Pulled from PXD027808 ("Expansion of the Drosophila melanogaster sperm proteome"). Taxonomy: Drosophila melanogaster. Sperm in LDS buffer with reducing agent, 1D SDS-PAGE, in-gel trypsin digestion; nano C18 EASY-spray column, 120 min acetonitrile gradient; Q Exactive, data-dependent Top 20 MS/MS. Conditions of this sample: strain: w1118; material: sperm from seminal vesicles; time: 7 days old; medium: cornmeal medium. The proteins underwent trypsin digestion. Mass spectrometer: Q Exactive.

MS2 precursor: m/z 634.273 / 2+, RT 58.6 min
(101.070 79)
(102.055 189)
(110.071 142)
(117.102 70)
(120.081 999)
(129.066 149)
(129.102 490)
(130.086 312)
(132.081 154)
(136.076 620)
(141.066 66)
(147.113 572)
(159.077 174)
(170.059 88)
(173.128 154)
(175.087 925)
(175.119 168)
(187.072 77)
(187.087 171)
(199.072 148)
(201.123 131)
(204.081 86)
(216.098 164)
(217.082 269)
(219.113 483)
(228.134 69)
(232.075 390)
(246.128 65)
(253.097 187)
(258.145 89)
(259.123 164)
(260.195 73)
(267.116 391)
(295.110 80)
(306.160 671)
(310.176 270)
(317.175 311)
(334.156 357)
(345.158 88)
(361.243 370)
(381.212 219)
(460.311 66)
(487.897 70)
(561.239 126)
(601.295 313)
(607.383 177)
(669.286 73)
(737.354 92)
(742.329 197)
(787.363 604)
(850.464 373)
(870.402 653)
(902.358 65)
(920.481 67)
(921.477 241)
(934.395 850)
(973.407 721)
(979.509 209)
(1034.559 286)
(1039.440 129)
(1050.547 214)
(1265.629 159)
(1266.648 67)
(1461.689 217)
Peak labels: {"y1 +K": 147.113, "y2 +Y": 310.176, "y3 +A": 381.212, "y5 +GY": 601.295, "y7 +GE": 787.363, "y8 +M[+15.9949]": 934.395, "b2 +FW": 334.156, "y1-H2O": 129.102, "y1-NH3": 130.086, "y8-CH4SO": 870.402, "a2": 306.160, "Imm-E": 102.055, "Imm-F": 120.081, "Imm-Y": 136.076}
Putative peptide: FWM[+15.9949]GEGYAYK 99%
PTMs: oxidation on M3
Share of listed intensity explained: 43%
Backbone bonds with an ion: 6 of 9
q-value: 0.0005
Protein's organism: Drosophila melanogaster